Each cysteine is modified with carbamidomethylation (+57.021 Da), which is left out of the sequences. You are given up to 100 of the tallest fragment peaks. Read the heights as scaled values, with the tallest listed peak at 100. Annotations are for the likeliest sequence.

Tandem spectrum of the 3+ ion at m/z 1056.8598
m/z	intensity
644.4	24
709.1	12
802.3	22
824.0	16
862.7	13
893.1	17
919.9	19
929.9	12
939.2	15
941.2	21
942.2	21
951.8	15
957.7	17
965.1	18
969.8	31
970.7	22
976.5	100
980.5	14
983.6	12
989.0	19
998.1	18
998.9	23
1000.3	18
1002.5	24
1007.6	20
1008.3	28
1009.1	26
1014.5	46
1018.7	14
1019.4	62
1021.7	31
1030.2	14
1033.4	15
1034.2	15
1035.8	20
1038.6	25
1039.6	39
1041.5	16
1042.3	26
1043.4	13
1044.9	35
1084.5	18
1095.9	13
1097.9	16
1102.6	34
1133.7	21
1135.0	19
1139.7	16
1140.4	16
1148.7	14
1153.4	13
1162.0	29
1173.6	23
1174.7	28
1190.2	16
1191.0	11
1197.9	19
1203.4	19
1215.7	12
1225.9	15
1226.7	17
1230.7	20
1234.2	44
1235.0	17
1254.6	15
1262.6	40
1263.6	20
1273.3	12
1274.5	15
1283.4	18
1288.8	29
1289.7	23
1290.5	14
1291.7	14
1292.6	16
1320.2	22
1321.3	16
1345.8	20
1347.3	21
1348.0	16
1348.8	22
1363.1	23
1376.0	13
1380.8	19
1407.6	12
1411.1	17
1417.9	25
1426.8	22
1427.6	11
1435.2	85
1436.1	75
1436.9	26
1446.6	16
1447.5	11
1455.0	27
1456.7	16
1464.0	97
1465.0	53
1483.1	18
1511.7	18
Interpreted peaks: y10 = 1173.6; y11 +D = 1288.8; b17++ = 941.2; b13 or y12 = 1417.9; y11 M+1 = 1289.7
Assignment: YAMGKLSMLVLLPSCSEDNVNSLQELEK, about even
Observed mass: 3167.558 Da

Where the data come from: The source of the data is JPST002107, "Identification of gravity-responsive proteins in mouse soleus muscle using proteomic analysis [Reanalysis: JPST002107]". organism=Mus musculus. Recorded for this sample: strain: C57BL/6J; material: soleus muscle; treatment: hypergravity. The sample was digested using trypsin. The spectra were recorded on LTQ Orbitrap Elite. The fragment scans are low resolution (about ±0.5 m/z).